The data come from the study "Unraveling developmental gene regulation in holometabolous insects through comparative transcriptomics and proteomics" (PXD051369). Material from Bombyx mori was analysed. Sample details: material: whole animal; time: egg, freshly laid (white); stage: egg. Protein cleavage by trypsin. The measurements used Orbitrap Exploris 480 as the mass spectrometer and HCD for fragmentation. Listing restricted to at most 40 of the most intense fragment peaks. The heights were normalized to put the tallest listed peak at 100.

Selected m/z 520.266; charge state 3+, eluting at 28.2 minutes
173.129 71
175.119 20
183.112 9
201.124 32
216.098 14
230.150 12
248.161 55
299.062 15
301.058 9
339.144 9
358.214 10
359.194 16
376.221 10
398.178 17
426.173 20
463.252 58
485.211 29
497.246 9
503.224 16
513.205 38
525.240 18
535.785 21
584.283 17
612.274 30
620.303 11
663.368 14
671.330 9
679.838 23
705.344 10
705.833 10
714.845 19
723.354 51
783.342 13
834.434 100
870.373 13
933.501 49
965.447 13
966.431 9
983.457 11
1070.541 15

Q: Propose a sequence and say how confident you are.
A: ISSSNHVGNSISQTK
Estimated probability: 99%

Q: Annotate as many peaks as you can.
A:
* 248.16 = y2
* 376.22 = y3
* 463.25 = y4
* 663.37 = y6
* 834.43 = y8
* 933.50 = y9
* 535.79 = y10^2+
* 679.84 = y13^2+
* 723.35 = y14^2+
* 201.12 = b2
* 983.46 = b10
* 230.15 = y2-18
* 359.19 = y3-17
* 671.33 = y13-17^2+
* 714.85 = y14-17^2+
* 183.11 = b2-18
* 965.45 = b10-18
* 966.43 = b10-17
* 173.13 = a2
* 216.10 = internal-SQ
* 339.14 = internal-SNH
* 426.17 = internal-SSNH